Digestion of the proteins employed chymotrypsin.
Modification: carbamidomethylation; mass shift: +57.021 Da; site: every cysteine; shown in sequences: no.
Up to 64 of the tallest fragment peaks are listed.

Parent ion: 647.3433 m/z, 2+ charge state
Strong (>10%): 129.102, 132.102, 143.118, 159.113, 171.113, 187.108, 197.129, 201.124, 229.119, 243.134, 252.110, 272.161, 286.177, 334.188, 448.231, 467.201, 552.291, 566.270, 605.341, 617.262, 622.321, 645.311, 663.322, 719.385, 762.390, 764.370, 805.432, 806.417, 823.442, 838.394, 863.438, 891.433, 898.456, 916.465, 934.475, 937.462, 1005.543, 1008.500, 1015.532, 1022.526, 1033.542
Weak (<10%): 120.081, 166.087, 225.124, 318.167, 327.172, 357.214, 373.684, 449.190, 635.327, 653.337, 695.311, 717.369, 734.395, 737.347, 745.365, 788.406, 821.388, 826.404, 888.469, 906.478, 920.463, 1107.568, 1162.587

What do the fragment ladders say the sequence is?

Precursor m/z 647.3433, charge 2+, neutral mass 1292.672 Da.

The y-ion series, read from the C-terminus, with a start of 19.018 (water plus a proton):
y1 132.102: +113.084 = L/I
y(n) 826.404: +694.302 = an unread stretch
y(n) 1022.526: +196.122 = a gap, perhaps P + V
From the last y ion to the whole peptide (MH+): 271.15 = an unread stretch

Reading from the N-terminal end, the b series starts at a proton (1.007):
b2 171.113: +170.106 = a gap, perhaps A + V, or G + L/I
b3 272.161: +101.048 = T
b(n) 605.341: +333.180 = an unread stretch
b(n) 719.385: +114.044 = N
b(n) 806.417: +87.032 = S
b(n) 934.475: +128.058 = Q
b(n) 1033.542: +99.067 = V
b(n) 1162.587: +129.045 = E
The whole peptide (MH+ - H2O) lies 113.08 above the last b ion, matching L/I

The complement of y 826.404 lies 137.06 from b 605.341: H

What the steps support is <170.106>T<196.122>HNSQVEL; they leave the rest open. L = Leu or Ile.

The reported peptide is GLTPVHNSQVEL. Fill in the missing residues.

- GL: calculated 170.106, observed 170.106
- PV: calculated 196.121, observed 196.122
Its calculated mass is 1292.672 Da, and the precursor gives 1292.672.

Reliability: secure
Fragment annotation:
- y(2)-H2O, 243.134
- b(9), 934.475
- b(9)-H2O, 916.465
- int(PVHNSQ), 663.322
- a(2), 143.118
- int(PV), 197.129
- b(2), 171.113
- b(10), 1033.542
- y(1), 132.102
- int(VE), 229.119
- b(3), 272.161
- int(HNSQ), 467.201
- int(VE-CO), 201.124
- b(8), 806.417
- int(HN), 252.110
- y(9), 1022.526
- b(10)-H2O, 1015.532
- int(PVHN), 448.231
- int(PVH), 334.188
- b(6), 605.341
- a(10), 1005.543
- b(7), 719.385
- a(9), 906.478
- b(8)-H2O, 788.406
- b(11), 1162.587
- y(7), 826.404